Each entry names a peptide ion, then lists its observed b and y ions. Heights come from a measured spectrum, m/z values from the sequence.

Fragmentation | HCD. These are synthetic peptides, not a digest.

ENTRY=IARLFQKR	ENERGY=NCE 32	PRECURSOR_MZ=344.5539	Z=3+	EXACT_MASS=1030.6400
[175.119, 819] (y1)
[185.128, 30] (b2)
[303.214, 90] (y2)
[341.230, 100] (b3)
[346.216, 30] (y5++)
[424.267, 60] (y6++)
[431.272, 90] (y3)
[454.314, 40] (b4)
[459.785, 999] (y7++)
[578.341, 110] (y4)
[601.382, 20] (b5)
[691.425, 140] (y5)
$$$$

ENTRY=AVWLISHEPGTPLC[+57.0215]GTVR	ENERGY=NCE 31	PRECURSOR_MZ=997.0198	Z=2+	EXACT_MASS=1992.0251
[171.113, 20] (b2)
[175.119, 50] (y1)
[357.192, 470] (b3)
[432.257, 30] (y4)
[470.276, 320] (b4)
[583.360, 60] (b5)
[592.287, 20] (y5)
[662.327, 40] (y12++)
[670.392, 40] (b6)
[705.843, 50] (y13++)
[762.385, 30] (y14++)
[802.424, 140] (y7)
[807.451, 60] (b7)
[818.927, 30] (y15++)
[903.472, 30] (y8)
[911.967, 60] (y16++)
[936.494, 220] (b8)
[960.493, 30] (y9)
[961.501, 10] (y17++)
[1057.546, 999] (y10)
[1186.589, 210] (y11)
[1191.616, 10] (b11)
[1323.647, 150] (y12)
[1410.679, 300] (y13)
[1523.763, 90] (y14)
[1636.848, 20] (y15)
$$$$

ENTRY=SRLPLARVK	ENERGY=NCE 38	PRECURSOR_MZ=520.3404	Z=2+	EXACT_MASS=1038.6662
[147.113, 561] (y1)
[227.642, 35] (b4++)
[244.140, 333] (b2)
[246.181, 70] (y2)
[342.232, 193] (y6++)
[357.224, 123] (b3)
[397.753, 438] (b7++)
[447.288, 35] (b8++)
[473.319, 123] (y4)
[476.824, 35] (y8++)
[567.361, 158] (b5)
[586.404, 88] (y5)
[638.398, 140] (b6)
[683.456, 999] (y6)
[796.540, 438] (y7)
$$$$

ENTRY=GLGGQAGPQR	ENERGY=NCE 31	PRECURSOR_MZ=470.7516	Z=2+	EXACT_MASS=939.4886
[171.113, 210] (b2)
[175.119, 80] (y1)
[228.134, 70] (b3)
[285.156, 30] (b4)
[303.178, 20] (y2)
[328.677, 30] (y6++)
[357.188, 10] (y7++)
[385.699, 20] (y8++)
[400.230, 150] (y3)
[413.214, 20] (b5)
[442.241, 20] (y9++)
[457.252, 619] (y4)
[484.251, 20] (b6)
[528.289, 619] (y5)
[656.347, 130] (y6)
[713.369, 170] (y7)
[770.390, 999] (y8)
$$$$

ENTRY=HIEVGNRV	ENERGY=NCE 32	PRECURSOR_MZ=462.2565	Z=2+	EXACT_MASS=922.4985
[118.086, 30] (y1)
[251.150, 300] (b2)
[380.193, 40] (b3)
[388.230, 10] (y3)
[403.717, 50] (b7++)
[445.252, 140] (y4)
[479.261, 10] (b4)
[544.320, 230] (y5)
[673.363, 999] (y6)
[786.447, 509] (y7)
$$$$

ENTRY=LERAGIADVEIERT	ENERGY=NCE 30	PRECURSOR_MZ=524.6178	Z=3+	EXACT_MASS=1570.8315
[120.066, 20] (y1)
[243.134, 50] (b2)
[259.650, 50] (y4++)
[276.167, 160] (y2)
[320.692, 30] (b6++)
[356.211, 30] (b7++)
[373.706, 60] (y6++)
[399.235, 50] (b3)
[405.209, 420] (y3)
[413.725, 350] (b8++)
[463.259, 30] (b9++)
[470.272, 20] (b4)
[518.293, 859] (y4)
[527.294, 130] (b5)
[527.780, 20] (b10++)
[584.322, 60] (b11++)
[640.378, 260] (b6)
[647.336, 999] (y5)
[665.360, 30] (y12++)
[711.415, 180] (b7)
[726.894, 20] (b13++)
[729.881, 30] (y13++)
[746.404, 160] (y6)
[826.442, 859] (b8)
[861.431, 140] (y7)
[925.510, 120] (b9)
[932.468, 30] (y8)
[1054.553, 80] (b10)
$$$$

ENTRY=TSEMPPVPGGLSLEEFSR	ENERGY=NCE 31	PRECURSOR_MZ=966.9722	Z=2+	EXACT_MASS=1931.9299
[175.119, 30] (y1)
[189.087, 40] (b2)
[262.151, 20] (y2)
[318.130, 200] (b3)
[409.219, 40] (y3)
[449.170, 30] (b4)
[538.262, 40] (y4)
[546.223, 10] (b5)
[596.304, 110] (y11++)
[694.364, 20] (y13++)
[742.344, 100] (b7)
[742.891, 999] (y14++)
[867.421, 40] (y7)
[980.505, 20] (y8)
[1037.526, 20] (y9)
[1094.548, 50] (y10)
[1191.600, 779] (y11)
[1290.669, 40] (y12)
[1387.722, 150] (y13)
[1484.774, 230] (y14)
$$$$

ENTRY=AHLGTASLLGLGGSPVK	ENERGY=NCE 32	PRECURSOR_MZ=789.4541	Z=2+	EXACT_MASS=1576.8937
[147.113, 100] (y1)
[209.103, 999] (b2)
[246.181, 20] (y2)
[322.187, 340] (b3)
[343.234, 190] (y3)
[379.209, 40] (b4)
[480.257, 20] (b5)
[544.309, 160] (y6)
[551.294, 30] (b6)
[638.326, 30] (b7)
[657.393, 60] (y7)
[714.414, 240] (y8)
[753.936, 90] (y16++)
[827.499, 110] (y9)
[864.494, 40] (b9)
[921.515, 30] (b10)
[940.583, 60] (y10)
[1027.615, 120] (y11)
[1098.652, 150] (y12)
[1199.699, 70] (y13)
[1256.721, 450] (y14)
[1369.805, 390] (y15)
$$$$

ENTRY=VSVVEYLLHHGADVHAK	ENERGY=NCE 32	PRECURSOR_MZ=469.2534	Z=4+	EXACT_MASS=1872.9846
[147.113, 160] (y1)
[178.108, 20] (y3++)
[187.108, 969] (b2)
[218.150, 290] (y2)
[227.642, 30] (y4++)
[286.176, 160] (b3)
[355.209, 230] (y3)
[362.193, 20] (y10+++)
[399.888, 30] (y11+++)
[417.714, 340] (y8++)
[454.277, 440] (y4)
[486.244, 529] (y9++)
[530.279, 110] (y14+++)
[542.786, 430] (y10++)
[569.304, 210] (y5)
[599.328, 460] (y11++)
[617.833, 20] (b11++)
[640.341, 60] (y6)
[680.860, 969] (y12++)
[697.363, 539] (y7)
[745.381, 979] (y13++)
[794.915, 999] (y14++)
[834.422, 739] (y8)
[971.481, 330] (y9)
[1084.565, 70] (y10)
$$$$

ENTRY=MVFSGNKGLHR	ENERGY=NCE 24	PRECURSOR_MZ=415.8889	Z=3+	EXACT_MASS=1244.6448
[175.119, 40] (y1)
[231.116, 100] (b2)
[312.178, 20] (y2)
[391.225, 60] (y7++)
[434.741, 220] (y8++)
[482.283, 80] (y4)
[508.275, 999] (y9++)
[557.809, 270] (y10++)
[610.378, 20] (y5)
[781.443, 20] (y7)
[868.475, 20] (y8)
$$$$